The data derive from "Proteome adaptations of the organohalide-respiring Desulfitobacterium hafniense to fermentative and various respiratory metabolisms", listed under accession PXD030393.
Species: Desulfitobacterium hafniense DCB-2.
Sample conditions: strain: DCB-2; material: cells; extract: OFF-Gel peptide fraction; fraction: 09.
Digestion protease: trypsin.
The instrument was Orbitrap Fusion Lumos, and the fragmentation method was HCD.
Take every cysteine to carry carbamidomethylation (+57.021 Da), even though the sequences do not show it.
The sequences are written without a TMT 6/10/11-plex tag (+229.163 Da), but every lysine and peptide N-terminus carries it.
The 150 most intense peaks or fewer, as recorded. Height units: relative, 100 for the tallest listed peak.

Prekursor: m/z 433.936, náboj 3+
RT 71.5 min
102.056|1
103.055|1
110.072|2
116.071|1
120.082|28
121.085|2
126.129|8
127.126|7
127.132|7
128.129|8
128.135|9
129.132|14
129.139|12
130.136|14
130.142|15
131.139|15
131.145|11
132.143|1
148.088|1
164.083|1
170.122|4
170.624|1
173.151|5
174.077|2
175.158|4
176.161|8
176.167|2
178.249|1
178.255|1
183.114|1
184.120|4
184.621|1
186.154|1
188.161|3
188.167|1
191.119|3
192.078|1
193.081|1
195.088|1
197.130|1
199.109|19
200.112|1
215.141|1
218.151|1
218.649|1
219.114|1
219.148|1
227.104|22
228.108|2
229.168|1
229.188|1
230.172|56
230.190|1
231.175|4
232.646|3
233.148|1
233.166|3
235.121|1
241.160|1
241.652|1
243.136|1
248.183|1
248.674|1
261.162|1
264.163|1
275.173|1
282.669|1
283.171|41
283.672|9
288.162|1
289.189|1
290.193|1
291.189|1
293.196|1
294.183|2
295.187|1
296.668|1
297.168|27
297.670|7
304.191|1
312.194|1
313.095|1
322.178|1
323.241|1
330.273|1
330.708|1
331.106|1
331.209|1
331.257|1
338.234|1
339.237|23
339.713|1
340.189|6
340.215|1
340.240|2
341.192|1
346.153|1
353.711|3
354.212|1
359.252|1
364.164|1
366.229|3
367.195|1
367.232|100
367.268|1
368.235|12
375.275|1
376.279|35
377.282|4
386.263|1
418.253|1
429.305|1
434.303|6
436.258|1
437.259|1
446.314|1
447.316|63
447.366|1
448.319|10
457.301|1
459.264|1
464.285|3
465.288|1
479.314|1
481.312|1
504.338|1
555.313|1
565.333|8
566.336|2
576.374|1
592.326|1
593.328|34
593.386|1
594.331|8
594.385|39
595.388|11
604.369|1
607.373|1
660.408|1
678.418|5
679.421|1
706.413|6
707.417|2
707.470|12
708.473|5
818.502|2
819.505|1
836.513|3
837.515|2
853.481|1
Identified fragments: 376.279 (y1) | 447.316 (y2) | 594.385 (y3) | 707.470 (y4) | 836.513 (y5) | 367.232 (b1) | 184.120 (b1^2) | 464.285 (b2) | 232.646 (b2^2) | 593.328 (b3) | 297.168 (b3^2) | 706.413 (b4) | 353.711 (b4^2) | 853.481 (b5) | 359.252 (y1-17) | 429.305 (y2-18) | 576.374 (y3-18) | 818.502 (y5-18) | 288.162 (b3-18^2) | 339.237 (a1) | 565.333 (a3) | 678.418 (a4) | 191.119 (int(FA-28)) | 199.109 (int(PE-28)) | 215.141 (int(EL-28)) | 219.114 (int(FA)) | 227.104 (int(PE)) | 233.166 (int(LF-28)) | 243.136 (int(EL)) | 261.162 (int(LF)) | 322.178 (int(PEL-18)) | 340.189 (int(PEL)) | 102.056 (imm E) | 110.072 (imm H) | 120.082 (imm F) | 230.172 (tag ion) | 126.129 (reporter ion) | 127.126 (reporter ion) | 127.132 (reporter ion) | 128.129 (reporter ion) | 128.135 (reporter ion) | 129.132 (reporter ion) | 129.139 (reporter ion) | 130.136 (reporter ion) | 130.142 (reporter ion) | 131.139 (reporter ion) | 131.145 (reporter ion) | 121.085 (imm F+i) | 132.143 (reporter ion+i) | 184.621 (b1^2+i) | 200.112 (int(PE-28)+i) | 228.108 (int(PE)+i) | 231.175 (tag ion+i) | 233.148 (b2^2+i) | 297.670 (b3^2+i) | 341.192 (int(PEL)+i) | 354.212 (b4^2+i) | 368.235 (b1+i) | 377.282 (y1+i) | 448.319 (y2+i) | 465.288 (b2+i) | 566.336 (a3+i) | 594.331 (b3+i) | 595.388 (y3+i) | 679.421 (a4+i) | 707.417 (b4+i) | 708.473 (y4+i) | 819.505 (y5-18+i) | 837.515 (y5+i)
First choice: HPELFAK, confident
PTMs: only the fixed ones; Protein match: Cobalamin B12-binding domain protein (Dhaf_0906, B8FY82); Location: 273-279; Measured neutral mass: 1298.786 Da; Residues whose order the peaks leave open: none